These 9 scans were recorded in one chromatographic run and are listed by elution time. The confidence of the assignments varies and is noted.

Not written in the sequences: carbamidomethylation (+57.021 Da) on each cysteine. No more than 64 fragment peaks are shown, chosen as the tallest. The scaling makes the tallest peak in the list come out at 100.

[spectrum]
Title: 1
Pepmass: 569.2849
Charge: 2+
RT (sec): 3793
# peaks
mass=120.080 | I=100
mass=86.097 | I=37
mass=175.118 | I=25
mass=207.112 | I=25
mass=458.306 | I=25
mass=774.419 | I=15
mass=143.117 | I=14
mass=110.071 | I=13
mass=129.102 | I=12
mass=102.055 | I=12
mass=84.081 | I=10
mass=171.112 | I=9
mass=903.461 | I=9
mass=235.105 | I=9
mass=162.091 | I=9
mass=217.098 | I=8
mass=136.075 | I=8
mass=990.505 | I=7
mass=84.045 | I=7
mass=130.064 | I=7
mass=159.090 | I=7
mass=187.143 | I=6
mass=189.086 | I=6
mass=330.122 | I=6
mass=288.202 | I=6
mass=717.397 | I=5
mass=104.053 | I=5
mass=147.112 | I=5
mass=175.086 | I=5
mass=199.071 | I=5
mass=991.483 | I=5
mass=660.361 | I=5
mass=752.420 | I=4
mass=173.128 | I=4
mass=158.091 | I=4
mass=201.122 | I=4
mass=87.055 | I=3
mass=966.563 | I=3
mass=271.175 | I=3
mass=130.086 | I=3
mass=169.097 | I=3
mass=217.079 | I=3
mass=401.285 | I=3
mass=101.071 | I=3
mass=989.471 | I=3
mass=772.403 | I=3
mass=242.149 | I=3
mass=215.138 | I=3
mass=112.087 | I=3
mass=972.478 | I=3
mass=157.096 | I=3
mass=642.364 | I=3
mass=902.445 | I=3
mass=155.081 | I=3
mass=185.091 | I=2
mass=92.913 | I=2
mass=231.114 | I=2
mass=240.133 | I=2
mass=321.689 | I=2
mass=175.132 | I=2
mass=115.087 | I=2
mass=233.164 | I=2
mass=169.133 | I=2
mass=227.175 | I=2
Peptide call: FSEGGW(ox)GIIR
Confidence: 0.75
Fragment annotation: 84.045 [imm E-H2O], 86.097 [imm L/I], 102.055 [imm E], 112.087 [imm R-NH3], 120.080 [imm F], 143.117 [int. GI-CO], 158.091 [y1-NH3], 159.090 [imm W], 171.112 [int. GI], 175.118 [y1], 189.086 [int. SE-CO], 199.071 [int. SE-H2O], 207.112 [a2], 217.079 [int. SE], 217.098 [b2-H2O], 227.175 [int. II], 235.105 [b2], 271.175 [y2-NH3], 288.202 [y2], 401.285 [y3], 458.306 [y4], 717.397 [y6], 774.419 [y7], 903.461 [y8], 972.478 [y9-H2O], 990.505 [y9]

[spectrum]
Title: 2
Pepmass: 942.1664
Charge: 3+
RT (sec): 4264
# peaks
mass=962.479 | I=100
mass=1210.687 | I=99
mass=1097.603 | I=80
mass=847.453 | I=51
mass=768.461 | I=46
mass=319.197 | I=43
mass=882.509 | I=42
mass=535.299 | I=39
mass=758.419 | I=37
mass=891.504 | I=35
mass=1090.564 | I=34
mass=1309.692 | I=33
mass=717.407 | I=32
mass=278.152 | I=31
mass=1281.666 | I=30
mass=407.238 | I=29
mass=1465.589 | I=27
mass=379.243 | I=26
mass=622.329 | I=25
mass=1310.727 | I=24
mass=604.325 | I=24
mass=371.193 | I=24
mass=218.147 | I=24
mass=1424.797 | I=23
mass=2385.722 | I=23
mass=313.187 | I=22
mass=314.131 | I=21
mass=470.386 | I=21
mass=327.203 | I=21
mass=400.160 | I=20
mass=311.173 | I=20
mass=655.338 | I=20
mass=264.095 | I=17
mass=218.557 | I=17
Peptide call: LGVHQSLWGTTEPLTLKN(deam)GSVGEVTAK as its M+1 isotope
Confidence: 0.90
PTMs: deamidation on N18; Chemical formula: C125H203N33O41; Protein match: Lipoprotein (NITMOv2_1176, A0A0K2GAH5)
Fragment annotation: 218.147 [y2], 319.197 [y3], 379.243 [a4], 407.238 [b4], 535.299 [b5], 604.325 [y6], 622.329 [b6], 655.338 [b12^2], 717.407 [b7-H2O], 847.453 [y9], 962.479 [y10], 1090.564 [y11]

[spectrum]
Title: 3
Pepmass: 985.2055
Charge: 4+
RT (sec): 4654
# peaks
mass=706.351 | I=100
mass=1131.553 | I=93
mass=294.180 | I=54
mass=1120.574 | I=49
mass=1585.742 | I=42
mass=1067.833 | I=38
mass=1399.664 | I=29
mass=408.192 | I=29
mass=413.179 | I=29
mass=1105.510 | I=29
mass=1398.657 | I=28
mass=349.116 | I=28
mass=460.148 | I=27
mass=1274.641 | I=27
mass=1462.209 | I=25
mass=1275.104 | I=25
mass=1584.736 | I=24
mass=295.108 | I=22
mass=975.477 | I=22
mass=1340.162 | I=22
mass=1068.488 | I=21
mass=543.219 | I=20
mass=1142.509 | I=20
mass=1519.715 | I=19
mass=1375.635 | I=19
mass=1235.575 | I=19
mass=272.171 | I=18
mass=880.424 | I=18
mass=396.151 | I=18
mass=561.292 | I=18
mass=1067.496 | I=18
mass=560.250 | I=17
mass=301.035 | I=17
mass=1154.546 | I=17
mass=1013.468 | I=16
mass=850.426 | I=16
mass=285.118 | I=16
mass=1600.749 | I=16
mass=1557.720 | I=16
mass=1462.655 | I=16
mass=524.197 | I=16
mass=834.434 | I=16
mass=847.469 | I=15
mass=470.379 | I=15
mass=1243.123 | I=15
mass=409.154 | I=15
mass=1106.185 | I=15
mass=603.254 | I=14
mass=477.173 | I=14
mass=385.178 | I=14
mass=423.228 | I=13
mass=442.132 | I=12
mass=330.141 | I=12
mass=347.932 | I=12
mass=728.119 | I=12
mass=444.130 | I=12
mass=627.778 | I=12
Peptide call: GASNM(ox)FLYDSSAETGKPLTTHQWYDGTQKPWEFK as its M+1 isotope
Confidence: 0.90
PTMs: oxidation on M5; Chemical formula: C178H254N44O56S; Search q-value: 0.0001; Protein match: Exo-alpha-sialidase (NITMOv2_0447, A0A0K2G7E8)
Fragment annotation: 294.180 [y2], 330.141 [b4], 349.116 [int. SNM(ox)], 408.192 [int. M(ox)FL], 409.154 [int. NM(ox)F], 413.179 [b5-CH4SO], 423.228 [y3], 460.148 [b5-NH3], 477.173 [b5], 560.250 [int. PWEF], 706.351 [y5], 834.434 [y6], 1067.496 [y27^3], 1067.833 [y27^3 iso1], 1120.574 [y9], 1131.553 [y18^2], 1274.641 [y21^2], 1398.657 [y11], 1399.664 [y11 iso1], 1584.736 [y12], 1585.742 [y12 iso1], 1600.749 [y27^2]

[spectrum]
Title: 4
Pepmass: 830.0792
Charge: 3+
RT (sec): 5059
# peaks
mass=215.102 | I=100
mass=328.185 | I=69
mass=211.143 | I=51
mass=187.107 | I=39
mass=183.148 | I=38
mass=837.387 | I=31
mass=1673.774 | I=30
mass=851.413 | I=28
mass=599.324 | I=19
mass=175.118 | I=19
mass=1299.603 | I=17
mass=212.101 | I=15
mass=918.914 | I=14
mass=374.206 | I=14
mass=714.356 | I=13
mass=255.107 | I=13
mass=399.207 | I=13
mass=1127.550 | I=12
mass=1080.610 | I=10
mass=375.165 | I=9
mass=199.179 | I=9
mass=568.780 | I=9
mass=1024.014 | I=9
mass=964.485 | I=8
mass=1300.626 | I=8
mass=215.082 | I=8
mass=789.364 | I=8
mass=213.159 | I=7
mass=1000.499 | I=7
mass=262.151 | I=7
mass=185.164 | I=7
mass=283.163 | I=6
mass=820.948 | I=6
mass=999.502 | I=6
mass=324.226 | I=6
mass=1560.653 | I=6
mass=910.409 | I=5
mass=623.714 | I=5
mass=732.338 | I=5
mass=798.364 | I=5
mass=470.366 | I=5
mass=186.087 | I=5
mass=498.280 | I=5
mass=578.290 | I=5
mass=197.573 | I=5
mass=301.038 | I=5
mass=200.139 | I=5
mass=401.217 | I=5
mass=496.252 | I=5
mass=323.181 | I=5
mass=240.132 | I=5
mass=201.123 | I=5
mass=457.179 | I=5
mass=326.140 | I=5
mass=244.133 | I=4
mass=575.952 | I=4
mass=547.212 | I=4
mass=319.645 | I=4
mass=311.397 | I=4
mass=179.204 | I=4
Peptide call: DVLLPLYPNYGDYIHDTVHSR as its M+1 isotope
Confidence: 0.99
PTMs: none; Chemical formula: C114H167N29O34; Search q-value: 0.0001; Protein match: CBS domain-containing protein (NITMOv2_1481, A0A0K2GAE2)
Fragment annotation: 175.118 [y1], 183.148 [int. LP-CO], 185.164 [int. VL-CO], 187.107 [a2], 201.123 [int. TV], 211.143 [int. LP], 212.101 [int. PN], 213.159 [int. VL], 215.102 [b2], 262.151 [y2], 324.226 [int. LLP], 328.185 [b3], 374.206 [int. PLY], 375.165 [int. YPN], 399.207 [y3], 498.280 [y4], 547.212 [int. PNYGD], 599.324 [y5], 714.356 [y6], 837.387 [y14^2], 851.413 [y7], 910.409 [y15-NH3^2], 918.914 [y15^2], 964.485 [y8], 1127.550 [y9], 1299.603 [y11], 1673.774 [y14]

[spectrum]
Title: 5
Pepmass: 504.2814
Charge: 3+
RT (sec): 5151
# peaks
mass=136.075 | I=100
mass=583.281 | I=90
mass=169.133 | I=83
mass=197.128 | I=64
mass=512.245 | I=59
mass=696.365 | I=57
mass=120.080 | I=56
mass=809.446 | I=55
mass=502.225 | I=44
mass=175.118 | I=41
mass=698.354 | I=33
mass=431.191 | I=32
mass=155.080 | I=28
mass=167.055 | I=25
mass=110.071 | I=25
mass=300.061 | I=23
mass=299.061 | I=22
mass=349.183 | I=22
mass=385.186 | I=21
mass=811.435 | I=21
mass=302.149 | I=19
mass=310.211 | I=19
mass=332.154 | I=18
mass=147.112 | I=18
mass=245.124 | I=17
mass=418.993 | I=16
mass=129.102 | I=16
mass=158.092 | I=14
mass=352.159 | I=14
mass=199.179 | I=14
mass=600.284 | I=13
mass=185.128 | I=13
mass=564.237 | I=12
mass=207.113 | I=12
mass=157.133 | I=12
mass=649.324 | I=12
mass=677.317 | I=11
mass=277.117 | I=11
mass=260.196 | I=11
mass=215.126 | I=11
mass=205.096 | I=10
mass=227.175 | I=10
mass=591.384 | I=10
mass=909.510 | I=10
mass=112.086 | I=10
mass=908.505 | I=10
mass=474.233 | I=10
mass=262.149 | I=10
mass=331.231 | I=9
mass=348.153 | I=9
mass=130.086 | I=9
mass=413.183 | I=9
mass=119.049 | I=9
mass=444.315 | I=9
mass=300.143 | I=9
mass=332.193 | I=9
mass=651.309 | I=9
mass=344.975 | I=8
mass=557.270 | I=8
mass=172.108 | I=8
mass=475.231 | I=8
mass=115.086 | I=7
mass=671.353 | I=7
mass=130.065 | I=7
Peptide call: VDHPDILEFIALK as its M+1 isotope
Confidence: 0.90
PTMs: none; Chemical formula: C71H112N16O20; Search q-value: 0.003; Protein match: Vitamin B12-dependent ribonucleotide reductase (nrdZ, A0A0K2GB93)
Fragment annotation: 110.071 [imm H], 120.080 [imm F], 129.102 [y1-H2O], 130.086 [y1-NH3], 147.112 [y1], 260.196 [y2], 331.231 [y3], 352.159 [b3], 444.315 [y4], 564.237 [b5], 591.384 [y5], 649.324 [a6], 677.317 [b6]

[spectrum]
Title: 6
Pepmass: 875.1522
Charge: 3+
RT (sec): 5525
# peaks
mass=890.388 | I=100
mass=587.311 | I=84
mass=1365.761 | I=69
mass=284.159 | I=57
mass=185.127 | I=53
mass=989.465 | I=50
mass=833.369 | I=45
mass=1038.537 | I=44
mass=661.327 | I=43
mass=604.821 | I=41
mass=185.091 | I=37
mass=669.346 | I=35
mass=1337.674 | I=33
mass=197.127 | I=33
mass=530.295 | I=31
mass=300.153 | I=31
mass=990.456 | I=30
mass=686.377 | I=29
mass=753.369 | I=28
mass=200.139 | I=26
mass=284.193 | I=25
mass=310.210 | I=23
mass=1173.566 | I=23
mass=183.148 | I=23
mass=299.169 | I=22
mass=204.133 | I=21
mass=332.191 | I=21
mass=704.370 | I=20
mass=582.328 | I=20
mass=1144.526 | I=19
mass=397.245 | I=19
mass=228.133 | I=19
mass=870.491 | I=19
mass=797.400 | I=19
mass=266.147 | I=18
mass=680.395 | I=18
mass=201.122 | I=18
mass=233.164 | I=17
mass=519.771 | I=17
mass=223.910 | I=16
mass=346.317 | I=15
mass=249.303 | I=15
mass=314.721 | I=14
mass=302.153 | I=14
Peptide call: SPVLANLSFEAKPGELVALVGPTGAGK as its M+1 isotope
Confidence: 0.90
PTMs: none; Chemical formula: C119H196N30O36; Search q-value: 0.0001; Protein match: Lipid A export ATP-binding/permease protein MsbA (msbA, A0A0K2GHZ7)
Fragment annotation: 185.091 [b2], 204.133 [y2], 266.147 [b3-H2O], 284.159 [b3], 284.193 [int. VLA], 299.169 [int. LAN], 300.153 [int. GEL], 310.210 [int. PVL], 332.191 [y4], 397.245 [b4], 530.295 [y6], 582.328 [b6], 587.311 [y7], 669.346 [y8-NH3], 686.377 [y8], 870.491 [y10], 1365.761 [y15]

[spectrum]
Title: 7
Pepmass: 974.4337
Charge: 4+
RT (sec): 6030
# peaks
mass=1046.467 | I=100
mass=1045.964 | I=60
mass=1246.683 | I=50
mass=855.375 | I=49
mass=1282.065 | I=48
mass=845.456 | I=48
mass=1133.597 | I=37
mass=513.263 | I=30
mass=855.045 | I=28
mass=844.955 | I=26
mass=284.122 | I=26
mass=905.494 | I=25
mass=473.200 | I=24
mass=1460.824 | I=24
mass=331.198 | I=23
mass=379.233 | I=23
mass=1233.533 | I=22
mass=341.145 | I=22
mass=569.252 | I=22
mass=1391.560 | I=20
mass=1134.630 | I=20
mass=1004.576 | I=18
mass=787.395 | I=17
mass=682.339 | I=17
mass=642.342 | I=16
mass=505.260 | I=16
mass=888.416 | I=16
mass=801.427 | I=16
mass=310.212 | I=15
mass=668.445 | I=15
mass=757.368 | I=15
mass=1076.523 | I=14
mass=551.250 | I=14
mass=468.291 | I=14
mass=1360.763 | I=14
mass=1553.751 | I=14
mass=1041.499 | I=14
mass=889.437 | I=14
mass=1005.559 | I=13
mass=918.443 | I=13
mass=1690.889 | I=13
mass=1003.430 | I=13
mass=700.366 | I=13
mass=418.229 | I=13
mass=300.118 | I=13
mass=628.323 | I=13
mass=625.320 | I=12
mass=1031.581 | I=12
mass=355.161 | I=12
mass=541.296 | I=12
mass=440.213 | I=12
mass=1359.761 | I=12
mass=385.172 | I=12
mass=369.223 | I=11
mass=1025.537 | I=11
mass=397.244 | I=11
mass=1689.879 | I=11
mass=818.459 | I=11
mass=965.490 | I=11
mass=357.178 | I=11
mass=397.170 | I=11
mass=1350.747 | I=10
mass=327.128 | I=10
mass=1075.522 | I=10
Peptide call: DVVNLTPADMCLPPYDPYRSPVPCMDMECPPVR as its M+3 isotope
Confidence: 0.90
PTMs: only the fixed ones; Chemical formula: C167H259N43O52S6; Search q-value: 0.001; Protein match: Pyruvate:ferredoxin oxidoreductase alpha subunit (porA, A0A0K2G8Q9)
Fragment annotation: 284.122 [int. PAD], 385.172 [int. TPAD], 468.291 [y4], 473.200 [int. PPYD], 541.296 [b5], 625.320 [b6-NH3], 628.323 [y5], 642.342 [b6], 757.368 [y6], 855.045 [y21^3], 855.375 [y21^3 iso1], 888.416 [y7], 1003.430 [y8], 1045.964 [y17^2], 1046.467 [y17^2 iso1], 1233.533 [y20^2], 1282.065 [y21^2], 1391.560 [y11]

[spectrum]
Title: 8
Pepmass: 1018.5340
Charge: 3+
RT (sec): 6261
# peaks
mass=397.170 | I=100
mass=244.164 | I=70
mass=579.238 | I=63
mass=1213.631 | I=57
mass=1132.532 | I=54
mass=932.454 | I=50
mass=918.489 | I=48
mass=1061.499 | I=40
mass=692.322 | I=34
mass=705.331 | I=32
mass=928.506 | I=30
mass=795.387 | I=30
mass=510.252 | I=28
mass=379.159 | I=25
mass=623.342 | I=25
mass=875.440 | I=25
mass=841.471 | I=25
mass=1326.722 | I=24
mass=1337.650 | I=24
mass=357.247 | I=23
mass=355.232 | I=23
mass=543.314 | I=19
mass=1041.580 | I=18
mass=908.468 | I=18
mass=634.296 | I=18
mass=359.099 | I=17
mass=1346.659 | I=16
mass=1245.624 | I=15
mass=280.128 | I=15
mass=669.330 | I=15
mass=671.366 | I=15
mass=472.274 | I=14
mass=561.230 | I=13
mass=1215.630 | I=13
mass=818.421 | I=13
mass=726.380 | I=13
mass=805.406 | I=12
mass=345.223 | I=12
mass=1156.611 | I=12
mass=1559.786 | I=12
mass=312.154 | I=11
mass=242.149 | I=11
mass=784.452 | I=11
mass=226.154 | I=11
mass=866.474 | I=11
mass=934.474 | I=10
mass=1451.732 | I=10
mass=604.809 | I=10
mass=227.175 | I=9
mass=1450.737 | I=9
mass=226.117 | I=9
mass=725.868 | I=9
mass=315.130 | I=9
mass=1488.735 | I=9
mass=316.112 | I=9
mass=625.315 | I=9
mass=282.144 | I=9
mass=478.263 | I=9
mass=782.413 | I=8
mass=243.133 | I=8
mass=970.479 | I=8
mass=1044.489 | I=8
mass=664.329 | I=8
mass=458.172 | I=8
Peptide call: ILQLEDNPVDAELIAATLAEGGIACEAVR as its M+2 isotope
Confidence: 0.90
PTMs: only the fixed ones; Chemical formula: C131H219N35O46S; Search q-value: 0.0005; Protein match: histidine kinase (NITMOv2_0153, A0A0K2G6M1)
Fragment annotation: 227.175 [b2], 242.149 [int. GIA], 312.154 [int. PVD], 315.130 [int. AEGG], 316.112 [int. DAE], 345.223 [y3], 355.232 [b3], 625.315 [int. PVDAEL], 634.296 [y5], 705.331 [y6], 818.421 [y7], 875.440 [y8], 932.454 [y9], 1061.499 [y10], 1132.532 [y11], 1245.624 [y12], 1337.650 [b12], 1346.659 [y13], 1450.737 [b13], 1451.732 [b13 iso1], 1488.735 [y15]

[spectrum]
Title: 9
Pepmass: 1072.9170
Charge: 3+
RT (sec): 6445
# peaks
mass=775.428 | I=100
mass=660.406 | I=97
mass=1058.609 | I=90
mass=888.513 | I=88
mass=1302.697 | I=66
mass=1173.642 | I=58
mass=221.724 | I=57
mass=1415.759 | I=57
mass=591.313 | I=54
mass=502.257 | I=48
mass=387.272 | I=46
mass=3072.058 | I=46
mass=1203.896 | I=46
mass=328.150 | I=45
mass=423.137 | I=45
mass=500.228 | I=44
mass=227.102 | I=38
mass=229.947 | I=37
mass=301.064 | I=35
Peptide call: IAAYTALAELGLPETTAILEDGLLDSSVLVR as its M+2 isotope
Confidence: 0.90
PTMs: none; Chemical formula: C144H240N34O48; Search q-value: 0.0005; Protein match: HEAT repeat domain-containing protein (NITMOv2_1181, A0A0K2GAI1)
Fragment annotation: 227.102 [int. PE], 328.150 [int. PET], 387.272 [y3], 502.257 [b5-H2O], 591.313 [b6], 660.406 [y6], 775.428 [b8], 888.513 [y8], 1058.609 [y10], 1173.642 [y11], 1302.697 [y12], 1415.759 [y13]

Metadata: The material is from Nitrospira moscoviensis. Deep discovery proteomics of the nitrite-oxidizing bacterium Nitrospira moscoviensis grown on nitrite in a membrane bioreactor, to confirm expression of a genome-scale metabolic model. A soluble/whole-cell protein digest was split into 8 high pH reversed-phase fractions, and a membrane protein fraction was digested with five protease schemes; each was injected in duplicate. Sample conditions: run type: fraction series; strain: M-1; genome: NZ_CP011801.1; material: cells; medium: NOB mineral salts medium with nitrite; setting: membrane bioreactor, steady state; extract: soluble protein fraction, high pH reversed-phase fractionated; fraction: high pH fraction 6. Protein cleavage by trypsin. MS instrument: Q Exactive.